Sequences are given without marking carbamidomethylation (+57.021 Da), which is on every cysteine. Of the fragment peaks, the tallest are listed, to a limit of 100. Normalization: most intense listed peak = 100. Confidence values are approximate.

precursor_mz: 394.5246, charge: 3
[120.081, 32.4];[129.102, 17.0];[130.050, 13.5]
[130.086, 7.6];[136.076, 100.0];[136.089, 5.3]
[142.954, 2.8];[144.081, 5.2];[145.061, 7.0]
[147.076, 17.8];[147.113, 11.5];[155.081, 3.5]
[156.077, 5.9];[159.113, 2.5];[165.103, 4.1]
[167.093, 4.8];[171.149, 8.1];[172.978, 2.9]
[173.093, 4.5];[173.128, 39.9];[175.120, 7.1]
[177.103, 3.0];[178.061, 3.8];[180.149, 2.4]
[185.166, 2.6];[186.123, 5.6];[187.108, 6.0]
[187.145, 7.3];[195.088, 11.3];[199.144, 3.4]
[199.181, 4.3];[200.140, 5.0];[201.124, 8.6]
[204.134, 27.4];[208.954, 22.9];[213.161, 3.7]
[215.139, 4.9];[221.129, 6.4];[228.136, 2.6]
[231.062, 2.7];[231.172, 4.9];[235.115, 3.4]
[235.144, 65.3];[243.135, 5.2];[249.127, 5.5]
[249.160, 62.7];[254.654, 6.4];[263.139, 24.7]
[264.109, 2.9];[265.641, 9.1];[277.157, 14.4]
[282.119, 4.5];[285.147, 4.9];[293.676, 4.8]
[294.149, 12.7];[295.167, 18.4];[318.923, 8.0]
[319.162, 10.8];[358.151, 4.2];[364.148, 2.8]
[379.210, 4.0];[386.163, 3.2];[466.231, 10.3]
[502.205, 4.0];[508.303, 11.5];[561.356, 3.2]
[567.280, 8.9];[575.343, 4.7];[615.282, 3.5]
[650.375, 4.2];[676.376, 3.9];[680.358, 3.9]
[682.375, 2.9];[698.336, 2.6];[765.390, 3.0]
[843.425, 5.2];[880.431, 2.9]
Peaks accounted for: 147.113 is y1 +K | 204.134 is y2 +G | 319.162 is y3 +D | 466.231 is y4 +F | 567.280 is y5 +T | 680.358 is y6 +I | 843.425 is y7 +Y | 145.061 is b2 +GS | 502.205 is b5 +GHY | 129.102 is y1-H2O | 130.086 is y1-NH3 | 186.123 is y2-H2O | 187.108 is y2-NH3 | 264.109 is int(SGH-H2O) | 282.119 is int(SGH) | 358.151 is int(GHY) | 364.148 is int(TFD) | 120.081 is imm. F | 136.076 is imm. Y
Proposed sequence: GSGHYITFDGK, probability 99%
Modified residues: none
Calculated monoisotopic mass: 1180.5513 Da
Mass error: +0.6 ppm
Share of listed intensity explained: 34%
Bond coverage: 8 of 10
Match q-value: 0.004
Species: Homo sapiens
Neutral mass: 1180.552 Da
Cleavage: one end was not made by the enzyme
Order not shown by the fragments: G1-S2, G3-H4

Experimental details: The biological material was derived from Homo sapiens. Digested with trypsin. Instrument used: Orbitrap Exploris 480. Fragmentation used: HCD.